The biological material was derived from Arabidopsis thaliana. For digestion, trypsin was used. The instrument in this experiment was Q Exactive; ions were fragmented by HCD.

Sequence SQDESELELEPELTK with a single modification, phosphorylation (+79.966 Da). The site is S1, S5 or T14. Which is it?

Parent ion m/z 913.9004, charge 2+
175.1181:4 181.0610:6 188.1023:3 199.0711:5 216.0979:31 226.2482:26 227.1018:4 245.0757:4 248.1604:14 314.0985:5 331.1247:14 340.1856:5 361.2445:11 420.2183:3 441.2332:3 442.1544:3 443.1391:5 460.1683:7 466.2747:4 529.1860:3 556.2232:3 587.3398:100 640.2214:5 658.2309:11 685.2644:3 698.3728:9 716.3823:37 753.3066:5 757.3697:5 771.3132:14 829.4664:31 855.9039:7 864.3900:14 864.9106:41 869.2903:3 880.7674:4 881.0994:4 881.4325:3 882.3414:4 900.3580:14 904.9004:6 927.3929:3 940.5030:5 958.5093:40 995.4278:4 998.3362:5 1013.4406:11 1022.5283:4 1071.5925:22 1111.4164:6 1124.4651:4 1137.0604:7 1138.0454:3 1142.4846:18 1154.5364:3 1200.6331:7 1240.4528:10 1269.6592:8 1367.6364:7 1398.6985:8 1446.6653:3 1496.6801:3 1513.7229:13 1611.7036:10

SQDES(ph)ELELEPELTK, modified at S5. The ion evidence from b2 at 216.0979, b3 at 331.1247 and y13 at 1611.7036 matches a modified S5 and not a modification on S1. The ions y5 at 587.3398, y6 at 716.3823 and y8 at 958.5093 fit S5 and not T14.

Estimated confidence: 99%
Peak labels:
* 248.16 = y2
* 361.24 = y3
* 587.34 = y5
* 716.38 = y6
* 829.47 = y7
* 958.51 = y8
* 1071.59 = y9
* 1200.63 = y10
* 1367.64 = y11
* 1496.68 = y12
* 1611.70 = y13
* 216.10 = b2
* 331.12 = b3
* 460.17 = b4
* 869.29 = b7
* 998.34 = b8
* 1111.42 = b9
* 1240.45 = b10
* 698.37 = y6-H2O
* 940.50 = y8-H2O
* 1269.66 = y11-H3PO4
* 1398.70 = y12-H3PO4
* 1513.72 = y13-H3PO4
* 757.37 = y13-H3PO4++
* 199.07 = b2-NH3
* 314.10 = b3-NH3
* 442.15 = b4-H2O
* 443.14 = b4-NH3
* 529.19 = b5-H3PO4
* 658.23 = b6-H3PO4
* 771.31 = b7-H3PO4
* 900.36 = b8-H3PO4
* 1013.44 = b9-H3PO4
* 1142.48 = b10-H3PO4
* 188.10 = a2
* 864.91 = prec-H3PO4++
* 904.90 = prec-H2O++
* 227.10 = internal EP
* 245.08 = internal DE
* 340.19 = internal LEP
* 441.23 = internal PELT